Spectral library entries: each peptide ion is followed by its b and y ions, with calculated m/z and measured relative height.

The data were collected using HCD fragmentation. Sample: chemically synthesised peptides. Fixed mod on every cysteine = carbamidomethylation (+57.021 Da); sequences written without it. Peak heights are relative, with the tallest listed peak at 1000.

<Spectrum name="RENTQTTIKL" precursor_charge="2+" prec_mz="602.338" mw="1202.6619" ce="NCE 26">
<peaks>
  <pt mz="944.480" intensity="1000" annotation="b8"/>
  <pt mz="260.197" intensity="350" annotation="y2"/>
  <pt mz="831.396" intensity="300" annotation="b7"/>
  <pt mz="730.348" intensity="70" annotation="b6"/>
  <pt mz="629.300" intensity="50" annotation="b5"/>
  <pt mz="373.281" intensity="40" annotation="y3"/>
  <pt mz="536.791" intensity="30" annotation="b9 2+"/>
  <pt mz="416.201" intensity="20" annotation="b7 2+"/>
  <pt mz="474.329" intensity="20" annotation="y4"/>
  <pt mz="1072.575" intensity="20" annotation="b9"/>
  <pt mz="472.743" intensity="10" annotation="b8 2+"/>
  <pt mz="575.376" intensity="10" annotation="y5"/>
</peaks>
</Spectrum>

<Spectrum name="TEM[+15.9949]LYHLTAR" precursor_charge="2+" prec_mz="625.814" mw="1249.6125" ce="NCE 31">
<peaks>
  <pt mz="597.347" intensity="1000" annotation="y5"/>
  <pt mz="760.410" intensity="840" annotation="y6"/>
  <pt mz="510.768" intensity="560" annotation="y8 2+"/>
  <pt mz="873.494" intensity="460" annotation="y7"/>
  <pt mz="460.288" intensity="420" annotation="y4"/>
  <pt mz="231.098" intensity="350" annotation="b2"/>
  <pt mz="378.133" intensity="350" annotation="b3"/>
  <pt mz="347.204" intensity="310" annotation="y3"/>
  <pt mz="1020.530" intensity="190" annotation="y8"/>
  <pt mz="575.290" intensity="140" annotation="y9 2+"/>
  <pt mz="175.119" intensity="130" annotation="y1"/>
  <pt mz="491.217" intensity="130" annotation="b4"/>
  <pt mz="246.156" intensity="90" annotation="y2"/>
  <pt mz="380.709" intensity="80" annotation="y6 2+"/>
  <pt mz="299.177" intensity="70" annotation="y5 2+"/>
  <pt mz="437.251" intensity="70" annotation="y7 2+"/>
  <pt mz="791.339" intensity="70" annotation="b6"/>
  <pt mz="654.280" intensity="40" annotation="b5"/>
  <pt mz="904.423" intensity="40" annotation="b7"/>
  <pt mz="1005.471" intensity="20" annotation="b8"/>
</peaks>
</Spectrum>

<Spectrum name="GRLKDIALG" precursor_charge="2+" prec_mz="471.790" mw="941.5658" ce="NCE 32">
<peaks>
  <pt mz="754.457" intensity="1000" annotation="b7"/>
  <pt mz="570.336" intensity="760" annotation="b5"/>
  <pt mz="189.123" intensity="470" annotation="y2"/>
  <pt mz="683.420" intensity="380" annotation="b6"/>
  <pt mz="377.732" intensity="250" annotation="b7 2+"/>
  <pt mz="342.214" intensity="240" annotation="b6 2+"/>
  <pt mz="434.274" intensity="130" annotation="b8 2+"/>
  <pt mz="455.309" intensity="120" annotation="b4"/>
  <pt mz="285.672" intensity="100" annotation="b5 2+"/>
  <pt mz="214.130" intensity="60" annotation="b2"/>
  <pt mz="260.160" intensity="40" annotation="y3"/>
  <pt mz="327.214" intensity="30" annotation="b3"/>
  <pt mz="443.279" intensity="20" annotation="y8 2+"/>
</peaks>
</Spectrum>

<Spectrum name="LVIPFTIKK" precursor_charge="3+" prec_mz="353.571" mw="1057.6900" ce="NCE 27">
<peaks>
  <pt mz="367.234" intensity="1000" annotation="y6 2+"/>
  <pt mz="733.461" intensity="560" annotation="y6"/>
  <pt mz="213.160" intensity="240" annotation="b2"/>
  <pt mz="636.408" intensity="200" annotation="y5"/>
  <pt mz="489.340" intensity="180" annotation="y4"/>
  <pt mz="423.776" intensity="130" annotation="y7 2+"/>
  <pt mz="147.113" intensity="80" annotation="y1"/>
  <pt mz="275.208" intensity="80" annotation="y2"/>
  <pt mz="388.292" intensity="50" annotation="y3"/>
  <pt mz="318.708" intensity="20" annotation="y5 2+"/>
  <pt mz="326.244" intensity="20" annotation="b3"/>
  <pt mz="423.297" intensity="20" annotation="b4"/>
</peaks>
</Spectrum>

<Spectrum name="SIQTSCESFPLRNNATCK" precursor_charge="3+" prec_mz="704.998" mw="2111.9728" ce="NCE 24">
<peaks>
  <pt mz="892.906" intensity="1000" annotation="y15 2+"/>
  <pt mz="956.936" intensity="960" annotation="y16 2+"/>
  <pt mz="842.383" intensity="550" annotation="y14 2+"/>
  <pt mz="201.123" intensity="360" annotation="b2"/>
  <pt mz="798.867" intensity="270" annotation="y13 2+"/>
  <pt mz="654.330" intensity="190" annotation="y11 2+"/>
  <pt mz="329.182" intensity="160" annotation="b3"/>
  <pt mz="537.280" intensity="150" annotation="y9 2+"/>
  <pt mz="718.851" intensity="150" annotation="y12 2+"/>
  <pt mz="610.814" intensity="70" annotation="y10 2+"/>
  <pt mz="430.230" intensity="50" annotation="b4"/>
  <pt mz="147.113" intensity="40" annotation="y1"/>
  <pt mz="432.211" intensity="30" annotation="y7 2+"/>
  <pt mz="1040.435" intensity="30" annotation="b9"/>
  <pt mz="479.228" intensity="20" annotation="y4"/>
</peaks>
</Spectrum>

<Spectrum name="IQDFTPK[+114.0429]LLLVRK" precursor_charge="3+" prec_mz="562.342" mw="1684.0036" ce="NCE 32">
<peaks>
  <pt mz="540.866" intensity="1000" annotation="y8 2+"/>
  <pt mz="1080.725" intensity="340" annotation="y8"/>
  <pt mz="722.438" intensity="310" annotation="y11 2+"/>
  <pt mz="591.390" intensity="250" annotation="y9 2+"/>
  <pt mz="628.450" intensity="220" annotation="y5"/>
  <pt mz="515.366" intensity="190" annotation="y4"/>
  <pt mz="741.535" intensity="190" annotation="y6"/>
  <pt mz="242.150" intensity="150" annotation="b2"/>
  <pt mz="786.467" intensity="120" annotation="y12 2+"/>
  <pt mz="664.924" intensity="110" annotation="y10 2+"/>
  <pt mz="402.282" intensity="90" annotation="y3"/>
  <pt mz="303.214" intensity="80" annotation="y2"/>
  <pt mz="357.177" intensity="60" annotation="b3"/>
  <pt mz="1181.773" intensity="50" annotation="y9"/>
  <pt mz="983.672" intensity="40" annotation="y7"/>
  <pt mz="492.340" intensity="30" annotation="y7 2+"/>
  <pt mz="605.293" intensity="20" annotation="b5"/>
  <pt mz="147.113" intensity="10" annotation="y1"/>
  <pt mz="314.729" intensity="10" annotation="y5 2+"/>
  <pt mz="769.956" intensity="10" annotation="b12 2+"/>
  <pt mz="1328.841" intensity="10" annotation="y10"/>
</peaks>
</Spectrum>

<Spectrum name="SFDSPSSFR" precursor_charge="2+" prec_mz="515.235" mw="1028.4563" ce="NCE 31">
<peaks>
  <pt mz="795.363" intensity="1000" annotation="y7"/>
  <pt mz="593.304" intensity="570" annotation="y5"/>
  <pt mz="680.336" intensity="500" annotation="y6"/>
  <pt mz="235.108" intensity="290" annotation="b2"/>
  <pt mz="350.135" intensity="170" annotation="b3"/>
  <pt mz="496.251" intensity="70" annotation="y4"/>
  <pt mz="297.156" intensity="60" annotation="y5 2+"/>
  <pt mz="175.119" intensity="40" annotation="y1"/>
  <pt mz="437.167" intensity="40" annotation="b4"/>
  <pt mz="340.672" intensity="20" annotation="y6 2+"/>
  <pt mz="409.219" intensity="20" annotation="y3"/>
  <pt mz="322.187" intensity="10" annotation="y2"/>
</peaks>
</Spectrum>

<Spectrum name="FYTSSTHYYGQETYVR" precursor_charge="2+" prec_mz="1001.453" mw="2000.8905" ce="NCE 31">
<peaks>
  <pt mz="1015.484" intensity="1000" annotation="y8"/>
  <pt mz="1178.548" intensity="1000" annotation="y9"/>
  <pt mz="852.421" intensity="590" annotation="y7"/>
  <pt mz="1315.607" intensity="580" annotation="y10"/>
  <pt mz="846.387" intensity="520" annotation="y14 2+"/>
  <pt mz="658.307" intensity="300" annotation="y10 2+"/>
  <pt mz="795.863" intensity="240" annotation="y13 2+"/>
  <pt mz="311.139" intensity="210" annotation="b2"/>
  <pt mz="1416.654" intensity="210" annotation="y11"/>
  <pt mz="824.357" intensity="190" annotation="b7"/>
  <pt mz="987.421" intensity="180" annotation="b8"/>
  <pt mz="927.918" intensity="170" annotation="y15 2+"/>
  <pt mz="175.119" intensity="160" annotation="y1"/>
  <pt mz="538.298" intensity="160" annotation="y4"/>
  <pt mz="1590.718" intensity="150" annotation="y13"/>
  <pt mz="1503.686" intensity="140" annotation="y12"/>
  <pt mz="412.187" intensity="120" annotation="b3"/>
  <pt mz="667.341" intensity="100" annotation="y5"/>
  <pt mz="752.347" intensity="100" annotation="y12 2+"/>
  <pt mz="1150.484" intensity="100" annotation="b9"/>
  <pt mz="1691.766" intensity="100" annotation="y14"/>
  <pt mz="437.251" intensity="80" annotation="y3"/>
  <pt mz="708.831" intensity="70" annotation="y11 2+"/>
  <pt mz="274.187" intensity="40" annotation="y2"/>
  <pt mz="795.400" intensity="30" annotation="y6"/>
  <pt mz="1464.607" intensity="30" annotation="b12"/>
  <pt mz="499.219" intensity="20" annotation="b4"/>
</peaks>
</Spectrum>

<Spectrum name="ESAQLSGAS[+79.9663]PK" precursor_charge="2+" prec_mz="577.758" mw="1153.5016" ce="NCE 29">
<peaks>
  <pt mz="626.255" intensity="1000" annotation="y6"/>
  <pt mz="739.339" intensity="700" annotation="y7"/>
  <pt mz="539.223" intensity="320" annotation="y5"/>
  <pt mz="938.434" intensity="180" annotation="y9"/>
  <pt mz="244.166" intensity="170" annotation="y2"/>
  <pt mz="416.178" intensity="130" annotation="b4"/>
  <pt mz="217.082" intensity="110" annotation="b2"/>
  <pt mz="411.164" intensity="90" annotation="y3"/>
  <pt mz="147.113" intensity="70" annotation="y1"/>
  <pt mz="370.173" intensity="70" annotation="y7 2+"/>
  <pt mz="434.202" intensity="40" annotation="y8 2+"/>
  <pt mz="1025.466" intensity="40" annotation="y10"/>
  <pt mz="313.631" intensity="30" annotation="y6 2+"/>
</peaks>
</Spectrum>

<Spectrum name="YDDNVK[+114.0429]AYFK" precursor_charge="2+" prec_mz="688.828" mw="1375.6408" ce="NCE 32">
<peaks>
  <pt mz="770.420" intensity="1000" annotation="y5"/>
  <pt mz="528.282" intensity="690" annotation="y4"/>
  <pt mz="294.181" intensity="490" annotation="y2"/>
  <pt mz="1098.558" intensity="480" annotation="y8"/>
  <pt mz="279.098" intensity="400" annotation="b2"/>
  <pt mz="457.245" intensity="390" annotation="y3"/>
  <pt mz="147.113" intensity="360" annotation="y1"/>
  <pt mz="1213.585" intensity="330" annotation="y9"/>
  <pt mz="869.488" intensity="310" annotation="y6"/>
  <pt mz="983.531" intensity="260" annotation="y7"/>
  <pt mz="394.124" intensity="230" annotation="b3"/>
  <pt mz="508.167" intensity="200" annotation="b4"/>
  <pt mz="920.411" intensity="50" annotation="b7"/>
  <pt mz="435.248" intensity="40" annotation="y6 2+"/>
  <pt mz="549.783" intensity="40" annotation="y8 2+"/>
  <pt mz="849.374" intensity="30" annotation="b6"/>
  <pt mz="492.269" intensity="20" annotation="y7 2+"/>
  <pt mz="1083.474" intensity="20" annotation="b8"/>
</peaks>
</Spectrum>

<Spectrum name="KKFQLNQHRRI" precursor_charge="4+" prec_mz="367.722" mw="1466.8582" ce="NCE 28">
<peaks>
  <pt mz="412.236" intensity="1000" annotation="y6 2+"/>
  <pt mz="468.778" intensity="550" annotation="y7 2+"/>
  <pt mz="447.262" intensity="240" annotation="y10 3+"/>
  <pt mz="355.214" intensity="230" annotation="y5 2+"/>
  <pt mz="606.341" intensity="220" annotation="y9 2+"/>
  <pt mz="532.807" intensity="150" annotation="y8 2+"/>
  <pt mz="129.102" intensity="110" annotation="b2 2+"/>
  <pt mz="291.185" intensity="60" annotation="y4 2+"/>
  <pt mz="323.208" intensity="30" annotation="b5 2+"/>
  <pt mz="288.203" intensity="20" annotation="y2"/>
  <pt mz="404.563" intensity="20" annotation="y9 3+"/>
  <pt mz="202.636" intensity="10" annotation="b3 2+"/>
  <pt mz="275.160" intensity="10" annotation="y6 3+"/>
  <pt mz="312.854" intensity="10" annotation="y7 3+"/>
</peaks>
</Spectrum>